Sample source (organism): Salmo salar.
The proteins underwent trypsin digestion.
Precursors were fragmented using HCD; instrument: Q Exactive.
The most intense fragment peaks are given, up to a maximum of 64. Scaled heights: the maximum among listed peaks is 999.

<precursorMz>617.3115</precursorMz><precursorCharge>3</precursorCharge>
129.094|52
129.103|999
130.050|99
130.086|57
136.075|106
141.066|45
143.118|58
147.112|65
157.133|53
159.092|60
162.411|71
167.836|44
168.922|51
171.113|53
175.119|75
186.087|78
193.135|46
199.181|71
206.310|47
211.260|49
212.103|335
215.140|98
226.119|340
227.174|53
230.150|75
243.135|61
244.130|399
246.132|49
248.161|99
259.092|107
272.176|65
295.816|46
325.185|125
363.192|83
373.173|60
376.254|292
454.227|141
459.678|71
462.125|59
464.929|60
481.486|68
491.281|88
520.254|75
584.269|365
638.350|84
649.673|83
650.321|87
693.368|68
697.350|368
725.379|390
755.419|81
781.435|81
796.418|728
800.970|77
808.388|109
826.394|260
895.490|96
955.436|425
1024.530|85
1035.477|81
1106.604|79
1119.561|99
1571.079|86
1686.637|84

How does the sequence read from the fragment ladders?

Precursor neutral mass is 1848.913 Da (m/z 617.3115, charge state 3+).

y series | from C-terminus | start H2O + H+ (19.018):
y1 147.112: +128.094 = K
y2 248.161: +101.049 = T
y3 376.254: +128.093 = K
y4 491.281: +115.027 = D
y5 638.350: +147.069 = F
y6 725.379: +87.029 = S
y7 796.418: +71.039 = A
y8 895.490: +99.072 = V
y9 1024.530: +129.040 = E
From the last y ion to the intact peptide (MH+): 825.39 = a gap that this step does not resolve

Start at 1.007 (a proton) and follow the b series from the N-terminus:
b1 130.050: +129.043 = maybe E
b3 373.173: +243.123 = perhaps D + K, or R + S (order unknown)
b5 584.269: +211.096 = perhaps N + P (order unknown)
b6 697.350: +113.081 = L/I
b7 826.394: +129.044 = E
b8 955.436: +129.042 = E

So far the sequence reads [129.043][243.123][211.096]LEEVASFDKTK, with masses in place of the unread parts. I and L are not distinguished.

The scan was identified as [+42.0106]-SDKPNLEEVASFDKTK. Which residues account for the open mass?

The gap of 129.043 is [+42.0106]-S, calculated 129.043.
The gap of 243.123 is DK, calculated 243.122.
The gap of 211.096 is PN, calculated 211.096.
Its calculated mass is 1848.911 Da, and the precursor gives 1848.913.

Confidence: 0.99
Identified fragments: 129.10 y(1)-H2O, 130.05 b(1), 130.09 y(1)-NH3, 143.12 internal-VA-CO, 147.11 y(1), 171.11 internal-VA, 212.10 internal-PN, 215.14 internal-LE-CO, 230.15 y(2)-H2O, 243.14 internal-LE, 244.13 internal-DK, 248.16 y(2), 259.09 internal-EE, 325.19 internal-PNL, 363.19 y(6) 2+, 373.17 b(3), 376.25 y(3), 454.23 internal-PNLE, 491.28 y(4), 584.27 b(5), 638.35 y(5), 697.35 b(6), 725.38 y(6), 796.42 y(7), 808.39 b(7)-H2O, 826.39 b(7), 895.49 y(8), 955.44 b(8), 1024.53 y(9)